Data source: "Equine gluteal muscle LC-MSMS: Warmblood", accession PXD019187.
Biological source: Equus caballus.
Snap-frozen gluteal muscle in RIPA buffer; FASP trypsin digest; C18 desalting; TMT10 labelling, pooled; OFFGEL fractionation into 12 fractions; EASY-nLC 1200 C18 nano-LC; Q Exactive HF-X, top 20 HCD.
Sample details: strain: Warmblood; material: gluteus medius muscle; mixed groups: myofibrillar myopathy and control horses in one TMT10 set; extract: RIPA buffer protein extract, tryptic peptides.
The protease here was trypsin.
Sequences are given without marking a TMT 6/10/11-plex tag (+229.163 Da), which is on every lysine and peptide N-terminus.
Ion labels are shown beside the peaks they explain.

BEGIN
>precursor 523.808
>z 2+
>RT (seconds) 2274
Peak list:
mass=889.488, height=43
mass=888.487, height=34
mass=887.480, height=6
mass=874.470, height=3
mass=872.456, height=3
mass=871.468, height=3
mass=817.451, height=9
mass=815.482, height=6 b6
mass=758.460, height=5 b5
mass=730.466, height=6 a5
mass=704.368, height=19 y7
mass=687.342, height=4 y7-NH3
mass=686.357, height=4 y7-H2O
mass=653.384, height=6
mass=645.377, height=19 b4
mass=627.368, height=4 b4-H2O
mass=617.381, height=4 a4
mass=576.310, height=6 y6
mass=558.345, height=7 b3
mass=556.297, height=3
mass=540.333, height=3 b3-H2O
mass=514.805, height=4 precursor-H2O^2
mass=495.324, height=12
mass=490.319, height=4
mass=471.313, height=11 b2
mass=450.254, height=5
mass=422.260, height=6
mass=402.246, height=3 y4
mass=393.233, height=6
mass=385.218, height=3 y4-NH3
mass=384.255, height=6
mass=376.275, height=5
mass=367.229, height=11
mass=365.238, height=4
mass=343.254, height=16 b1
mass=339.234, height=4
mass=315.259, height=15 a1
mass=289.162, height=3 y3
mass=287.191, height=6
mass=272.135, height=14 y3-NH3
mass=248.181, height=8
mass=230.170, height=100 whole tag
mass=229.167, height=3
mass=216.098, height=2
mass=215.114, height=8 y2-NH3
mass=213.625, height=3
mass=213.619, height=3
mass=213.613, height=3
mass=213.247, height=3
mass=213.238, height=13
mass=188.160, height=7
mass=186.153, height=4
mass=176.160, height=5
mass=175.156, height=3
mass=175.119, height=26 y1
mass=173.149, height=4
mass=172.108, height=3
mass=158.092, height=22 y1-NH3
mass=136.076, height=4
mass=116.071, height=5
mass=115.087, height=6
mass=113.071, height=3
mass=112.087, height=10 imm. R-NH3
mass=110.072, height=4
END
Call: IQSSLGGR - 99%
Modified residues: only the fixed ones
Molecular formula: C41[13C]4H80N13[15N]O14
Monoisotopic mass: 1045.6083 Da
Share of listed intensity explained: 55%
Order taken from the database: none